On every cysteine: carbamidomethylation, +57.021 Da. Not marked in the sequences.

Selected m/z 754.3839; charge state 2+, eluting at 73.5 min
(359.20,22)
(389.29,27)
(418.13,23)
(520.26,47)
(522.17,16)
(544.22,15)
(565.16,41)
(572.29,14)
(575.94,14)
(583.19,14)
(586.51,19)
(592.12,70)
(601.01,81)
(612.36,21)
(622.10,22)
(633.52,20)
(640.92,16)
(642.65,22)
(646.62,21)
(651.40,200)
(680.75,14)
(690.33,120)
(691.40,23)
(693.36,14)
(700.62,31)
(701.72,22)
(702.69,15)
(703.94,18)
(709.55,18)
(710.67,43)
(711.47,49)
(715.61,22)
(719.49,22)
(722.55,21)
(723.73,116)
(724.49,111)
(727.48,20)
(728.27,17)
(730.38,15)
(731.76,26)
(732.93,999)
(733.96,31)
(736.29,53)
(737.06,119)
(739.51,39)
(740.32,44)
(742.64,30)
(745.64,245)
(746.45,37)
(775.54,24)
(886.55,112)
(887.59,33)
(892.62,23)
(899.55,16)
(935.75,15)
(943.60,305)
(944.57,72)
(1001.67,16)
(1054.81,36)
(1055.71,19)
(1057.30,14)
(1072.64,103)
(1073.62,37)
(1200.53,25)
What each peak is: y4+ = 389.29; y5+ = 520.26; y7+ = 690.33; y9+ = 886.55; y10+ = 943.60; y11+ = 1072.64; y12+ = 1200.53; y12++ = 601.01; y13++ = 651.40; b4+ = 565.16; b5+ = 622.10; b6+ = 719.49; b3-H2O+ = 418.13; prec-H2O++ = 745.64; y9+ iso1 = 887.59; y10+ iso1 = 944.57; y11+ iso1 = 1073.62
Match: (carb)-YTQEGPVGLMGGKK (90%)
PTMs: carbamylation on the N-terminus; Chemical formula: C65H106N18O21S; Calculated mass: 1506.7501 Da; Precursor error: +2.1 ppm; Explained intensity: 39%; Bonds covered: 9 of 13; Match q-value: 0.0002; Organism: Bacillus subtilis

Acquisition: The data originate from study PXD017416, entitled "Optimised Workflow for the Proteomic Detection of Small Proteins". Sample origin: Bacillus subtilis subsp. subtilis str. 168. The sample: strain: 168 trp+; material: cells; extract: Lys-C digest; method: LTQ Orbitrap Elite, CID. These are CID spectra. Low-resolution MS/MS; allow 0.5 m/z on fragment masses.